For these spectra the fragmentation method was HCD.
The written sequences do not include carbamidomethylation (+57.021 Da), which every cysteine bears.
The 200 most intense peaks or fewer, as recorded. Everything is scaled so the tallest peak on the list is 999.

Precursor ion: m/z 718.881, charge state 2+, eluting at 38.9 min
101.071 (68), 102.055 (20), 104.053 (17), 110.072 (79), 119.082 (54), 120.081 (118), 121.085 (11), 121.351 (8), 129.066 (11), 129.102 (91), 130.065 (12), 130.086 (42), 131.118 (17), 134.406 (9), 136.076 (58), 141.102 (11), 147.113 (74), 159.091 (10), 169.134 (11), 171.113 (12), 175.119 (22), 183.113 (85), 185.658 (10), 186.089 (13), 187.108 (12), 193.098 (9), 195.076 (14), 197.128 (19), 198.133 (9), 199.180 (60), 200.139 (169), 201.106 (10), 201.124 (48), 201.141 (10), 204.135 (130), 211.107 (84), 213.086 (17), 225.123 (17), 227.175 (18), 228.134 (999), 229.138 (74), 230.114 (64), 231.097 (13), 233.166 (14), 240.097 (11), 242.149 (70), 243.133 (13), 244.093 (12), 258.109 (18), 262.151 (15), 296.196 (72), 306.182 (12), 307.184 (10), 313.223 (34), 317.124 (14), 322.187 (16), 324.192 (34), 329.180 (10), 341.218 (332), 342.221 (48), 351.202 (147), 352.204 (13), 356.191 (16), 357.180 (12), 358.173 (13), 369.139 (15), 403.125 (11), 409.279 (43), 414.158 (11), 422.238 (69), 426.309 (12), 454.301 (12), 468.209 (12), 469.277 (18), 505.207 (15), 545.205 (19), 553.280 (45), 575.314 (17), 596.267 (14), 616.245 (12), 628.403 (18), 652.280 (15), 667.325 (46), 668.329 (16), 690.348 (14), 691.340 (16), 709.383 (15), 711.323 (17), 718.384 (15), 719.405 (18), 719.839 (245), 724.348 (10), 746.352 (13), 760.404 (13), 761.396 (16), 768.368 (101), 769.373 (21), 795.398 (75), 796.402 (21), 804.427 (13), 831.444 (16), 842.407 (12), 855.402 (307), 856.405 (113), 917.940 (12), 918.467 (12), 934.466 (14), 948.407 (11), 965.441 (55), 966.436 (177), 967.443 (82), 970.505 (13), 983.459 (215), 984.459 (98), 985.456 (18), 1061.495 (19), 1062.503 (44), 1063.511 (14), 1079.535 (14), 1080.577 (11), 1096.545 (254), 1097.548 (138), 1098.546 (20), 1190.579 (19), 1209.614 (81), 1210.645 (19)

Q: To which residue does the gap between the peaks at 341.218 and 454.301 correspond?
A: Observed difference: 113.083. Matching residue: leucine or isoleucine (L/I). Residue mass: 113.084.

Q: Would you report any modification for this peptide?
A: No, nothing to report.

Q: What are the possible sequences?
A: LNILQSTNMAFGK (99%)

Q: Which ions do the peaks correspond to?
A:
101.071 → imm(Q)
104.053 → imm(M)
120.081 → imm(F)
121.085 → imm(F) isotope
129.102 → y_1-H2O
130.086 → y_1-NH3
147.113 → y_1
187.108 → y_2-NH3
199.180 → internal IL-CO
200.139 → a_2
201.141 → a_2 isotope
204.135 → y_2
211.107 → b_2-NH3
227.175 → internal IL
228.134 → b_2
229.138 → b_2 isotope
242.149 → internal LQ
313.223 → a_3
324.192 → b_3-NH3
329.180 → internal LQS
341.218 → b_3
342.221 → b_3 isotope
351.202 → y_3
352.204 → y_3 isotope
422.238 → y_4
426.309 → a_4
454.301 → b_4
469.277 → internal NILQ
553.280 → y_5
667.325 → y_6
668.329 → y_6 isotope
768.368 → y_7
769.373 → y_7 isotope
855.402 → y_8
856.405 → y_8 isotope
965.441 → y_9-H2O
966.436 → y_9-NH3
967.443 → y_9-NH3 isotope
983.459 → y_9
984.459 → y_9 isotope
985.456 → y_9 2nd isotope
1096.545 → y_10
1097.548 → y_10 isotope
1098.546 → y_10 2nd isotope